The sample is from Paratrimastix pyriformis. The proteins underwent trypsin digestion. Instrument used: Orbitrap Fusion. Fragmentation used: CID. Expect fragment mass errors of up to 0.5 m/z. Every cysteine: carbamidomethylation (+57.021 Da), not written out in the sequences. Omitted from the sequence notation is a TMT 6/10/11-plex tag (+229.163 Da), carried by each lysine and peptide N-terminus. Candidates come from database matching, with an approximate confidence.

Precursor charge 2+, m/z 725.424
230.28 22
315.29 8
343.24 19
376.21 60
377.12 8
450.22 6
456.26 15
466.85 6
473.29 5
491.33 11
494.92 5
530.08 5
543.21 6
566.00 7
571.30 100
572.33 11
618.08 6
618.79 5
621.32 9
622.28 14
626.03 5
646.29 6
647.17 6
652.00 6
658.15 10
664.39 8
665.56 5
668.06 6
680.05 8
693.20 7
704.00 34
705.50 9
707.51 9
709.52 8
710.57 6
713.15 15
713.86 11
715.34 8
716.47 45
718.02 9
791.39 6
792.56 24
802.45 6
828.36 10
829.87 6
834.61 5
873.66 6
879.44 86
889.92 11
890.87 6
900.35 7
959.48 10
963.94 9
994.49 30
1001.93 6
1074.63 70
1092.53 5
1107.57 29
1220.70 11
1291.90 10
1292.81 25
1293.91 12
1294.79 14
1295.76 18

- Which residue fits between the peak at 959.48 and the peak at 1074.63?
  The peaks are 115.15 apart, matching aspartate (D) with residue mass 115.03.

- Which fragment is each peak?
    376.21 y1
  491.33 y2
  622.28 y3
  792.56 y5
  879.44 y6
  994.49 y7
  1107.57 y8
  343.24 b1
  456.26 b2
  571.30 b3
  715.34 b5
  828.36 b6
  959.48 b7
  1074.63 b8
  473.29 y2-18
  315.29 a1
  543.21 a3
  716.47 parent-18^2
  377.12 y1+i
  572.33 b3+i

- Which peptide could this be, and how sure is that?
  LIDSGLMDK (secure)